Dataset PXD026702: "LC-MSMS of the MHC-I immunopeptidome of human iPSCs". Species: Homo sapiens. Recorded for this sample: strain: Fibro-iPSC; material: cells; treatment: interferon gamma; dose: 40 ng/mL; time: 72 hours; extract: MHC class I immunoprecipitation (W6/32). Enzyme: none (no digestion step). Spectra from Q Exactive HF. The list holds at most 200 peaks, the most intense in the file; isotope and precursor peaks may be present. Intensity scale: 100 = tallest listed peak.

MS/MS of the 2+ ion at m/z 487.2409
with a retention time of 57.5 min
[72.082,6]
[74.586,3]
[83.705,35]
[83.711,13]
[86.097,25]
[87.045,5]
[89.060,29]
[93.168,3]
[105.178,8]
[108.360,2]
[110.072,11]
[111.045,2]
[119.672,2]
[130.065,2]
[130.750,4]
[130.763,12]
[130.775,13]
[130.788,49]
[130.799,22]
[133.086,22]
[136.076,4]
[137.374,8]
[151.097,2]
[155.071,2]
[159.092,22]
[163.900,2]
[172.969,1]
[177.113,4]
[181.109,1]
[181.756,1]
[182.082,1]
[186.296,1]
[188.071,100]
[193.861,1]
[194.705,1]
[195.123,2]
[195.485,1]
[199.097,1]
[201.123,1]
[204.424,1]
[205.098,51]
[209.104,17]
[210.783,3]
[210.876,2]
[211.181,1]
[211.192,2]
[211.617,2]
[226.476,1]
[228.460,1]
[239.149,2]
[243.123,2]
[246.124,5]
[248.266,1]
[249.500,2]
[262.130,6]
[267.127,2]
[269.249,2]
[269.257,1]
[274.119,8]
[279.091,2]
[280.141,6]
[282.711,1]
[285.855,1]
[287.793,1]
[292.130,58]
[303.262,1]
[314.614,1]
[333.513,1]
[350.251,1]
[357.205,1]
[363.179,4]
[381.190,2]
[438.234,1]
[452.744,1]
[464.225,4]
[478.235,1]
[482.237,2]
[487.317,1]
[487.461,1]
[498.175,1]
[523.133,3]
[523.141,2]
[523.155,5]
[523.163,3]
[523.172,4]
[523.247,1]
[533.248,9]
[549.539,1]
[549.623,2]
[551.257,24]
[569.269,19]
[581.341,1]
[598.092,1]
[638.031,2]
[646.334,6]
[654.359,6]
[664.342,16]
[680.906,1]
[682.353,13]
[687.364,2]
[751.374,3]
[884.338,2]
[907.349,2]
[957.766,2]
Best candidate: HAATTSLSW
Estimated probability: 0.99
Modifications: none
Elemental formula: C43H64N12O14
Calculated monoisotopic mass: 972.4665 Da
Mass error: +0.8 ppm
Share of listed intensity explained: 40%
Bonds covered: 7 of 8
Precursor neutral mass: 972.467 Da
Fragment assignments: 86.097 = immonium L/I | 110.072 = immonium H | 159.092 = immonium W | 181.109 = a2 | 205.098 = y1 | 209.104 = b2 | 262.130 = b3-H2O | 274.119 = y2-H2O | 280.141 = b3 | 292.130 = y2 | 363.179 = b4-H2O | 381.190 = b4 | 464.225 = b5-H2O | 478.235 = parent-H2O^2+ | 482.237 = b5 | 551.257 = b6-H2O | 569.269 = b6 | 654.359 = a7 | 664.342 = b7-H2O | 682.353 = b7 | 751.374 = b8-H2O